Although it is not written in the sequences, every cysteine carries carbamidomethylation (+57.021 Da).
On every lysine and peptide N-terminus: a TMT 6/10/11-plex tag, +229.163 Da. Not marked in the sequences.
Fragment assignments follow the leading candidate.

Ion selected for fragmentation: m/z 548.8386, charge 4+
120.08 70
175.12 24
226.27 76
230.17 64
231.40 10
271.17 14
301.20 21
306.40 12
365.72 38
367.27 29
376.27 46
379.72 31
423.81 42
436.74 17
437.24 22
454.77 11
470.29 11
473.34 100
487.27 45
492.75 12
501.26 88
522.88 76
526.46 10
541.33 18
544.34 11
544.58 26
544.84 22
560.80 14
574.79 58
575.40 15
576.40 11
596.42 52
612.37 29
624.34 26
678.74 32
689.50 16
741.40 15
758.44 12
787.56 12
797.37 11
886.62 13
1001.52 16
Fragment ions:
  120.08 imm(F)
  230.17 whole tag
  271.17 b3-NH3²⁺
  367.27 y2²⁺
  376.27 y1
  379.72 b5²⁺
  423.81 y3²⁺
  436.74 b6²⁺
  470.29 b2-NH3
  473.34 y4²⁺
  492.75 b7-NH3²⁺
  501.26 b7²⁺
  522.88 y5²⁺
  541.33 b3-NH3
  544.34 parent-H2O⁴⁺
  544.58 parent-NH3⁴⁺
  544.84 parent-NH3⁴⁺+i
  574.79 b8²⁺
  596.42 y6²⁺
  612.37 b4-NH3
  624.34 b9²⁺
  741.40 b5-NH3
  758.44 b5
  1001.52 b7
Possible peptides:
  RTAAENEFVVLKK | 99%
PTMs: only the fixed ones
Monoisotopic mass: 2191.3297 Da
Error: -2.0 ppm
Matched intensity: 69%
Backbone bonds with an ion: 8 of 12
Observed mass: 2191.325 Da

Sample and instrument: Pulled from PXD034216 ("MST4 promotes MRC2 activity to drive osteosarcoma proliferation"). The sample was obtained from Homo sapiens. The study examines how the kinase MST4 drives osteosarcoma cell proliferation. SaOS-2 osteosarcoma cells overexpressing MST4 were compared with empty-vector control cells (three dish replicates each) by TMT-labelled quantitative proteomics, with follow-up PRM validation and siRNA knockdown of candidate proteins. Sample details: strain: SaOS-2; material: osteosarcoma cells; tmt mix: MST4 overexpression and empty vector control, three replicates each. Peptides were produced with trypsin as the protease. Spectra were recorded on Orbitrap Fusion using HCD fragmentation.